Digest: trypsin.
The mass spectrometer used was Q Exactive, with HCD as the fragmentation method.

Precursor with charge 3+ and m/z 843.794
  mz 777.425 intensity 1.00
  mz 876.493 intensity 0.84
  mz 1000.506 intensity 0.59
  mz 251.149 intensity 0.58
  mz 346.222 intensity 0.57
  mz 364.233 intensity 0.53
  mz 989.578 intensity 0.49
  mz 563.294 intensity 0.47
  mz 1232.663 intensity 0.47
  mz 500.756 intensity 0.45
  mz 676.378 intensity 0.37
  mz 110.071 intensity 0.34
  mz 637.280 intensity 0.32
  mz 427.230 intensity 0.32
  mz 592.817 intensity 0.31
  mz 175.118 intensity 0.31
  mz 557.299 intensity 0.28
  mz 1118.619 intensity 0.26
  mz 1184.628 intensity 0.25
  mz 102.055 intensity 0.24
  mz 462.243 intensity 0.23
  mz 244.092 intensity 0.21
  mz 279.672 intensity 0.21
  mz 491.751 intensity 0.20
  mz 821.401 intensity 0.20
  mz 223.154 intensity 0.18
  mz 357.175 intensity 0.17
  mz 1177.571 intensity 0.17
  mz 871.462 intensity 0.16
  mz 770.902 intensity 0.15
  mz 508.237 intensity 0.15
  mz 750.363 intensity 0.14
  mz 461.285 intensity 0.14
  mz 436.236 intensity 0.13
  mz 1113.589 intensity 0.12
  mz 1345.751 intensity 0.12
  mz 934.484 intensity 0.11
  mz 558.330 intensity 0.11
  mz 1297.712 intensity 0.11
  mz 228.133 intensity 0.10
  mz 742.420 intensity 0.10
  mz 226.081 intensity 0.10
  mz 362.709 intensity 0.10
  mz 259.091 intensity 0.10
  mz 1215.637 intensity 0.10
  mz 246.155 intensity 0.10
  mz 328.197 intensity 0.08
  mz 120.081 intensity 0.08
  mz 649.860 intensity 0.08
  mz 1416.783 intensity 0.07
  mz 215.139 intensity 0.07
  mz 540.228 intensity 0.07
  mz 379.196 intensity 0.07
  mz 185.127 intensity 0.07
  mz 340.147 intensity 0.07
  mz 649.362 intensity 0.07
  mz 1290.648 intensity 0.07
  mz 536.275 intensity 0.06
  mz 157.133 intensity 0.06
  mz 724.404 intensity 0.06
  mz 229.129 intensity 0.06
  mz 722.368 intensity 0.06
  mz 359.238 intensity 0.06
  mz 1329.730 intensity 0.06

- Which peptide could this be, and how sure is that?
  #1 HLLPPPSEELALNELVTLTCLAR (almost certain, 99%)

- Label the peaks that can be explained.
  imm E (102.055), imm H (110.071), int(LA-28) (157.133), y_1 (175.118), int(LA) (185.127), int(TL) (215.139), a_2 (223.154), int(NE-18) (226.081), int(LN) (228.133), y_2-17 (229.129), int(NE) (244.092), y_2 (246.155), b_2 (251.149), int(EE) (259.091), b_5^2 (279.672), b_6^2 (328.197), b_3-18 (346.222), int(LNE) (357.175), y_3 (359.238), b_7-18^2 (362.709), b_3 (364.233), int(PPPS) (379.196), b_8-18^2 (427.230), b_8^2 (436.236), b_4 (461.285), y_4 (462.243), b_9-18^2 (491.751), b_9^2 (500.756), int(PPPSE) (508.237), int(PPSEE) (540.228), b_10^2 (557.299), y_5 (563.294), b_11^2 (592.817), int(PPPSEE) (637.280), b_12^2 (649.362), b_12^2+i (649.860), y_6 (676.378), b_7 (742.420), b_14^2 (770.902), y_7 (777.425), b_8 (871.462), y_8 (876.493), y_9 (989.578), b_9 (1000.506), b_10 (1113.589), y_10 (1118.619), b_11 (1184.628), y_11-17 (1215.637), y_11 (1232.663), b_12 (1297.712), y_12 (1345.751), y_13 (1416.783)

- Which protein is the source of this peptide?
  Immunoglobulin alpha-2 heavy chain (P0DOX2, Homo sapiens), residues 333 to 355; the same sequence is also encoded elsewhere (other genes: 2).

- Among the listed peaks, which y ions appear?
  y1, y2, y3, y4, y5, y6, y7, y8, y9, y10, y11, y12 and y13.

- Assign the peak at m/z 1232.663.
  The peak at m/z 1232.663 belongs to y_11, i.e. the last 11 residues (NELVTLTCLAR), charge 1+.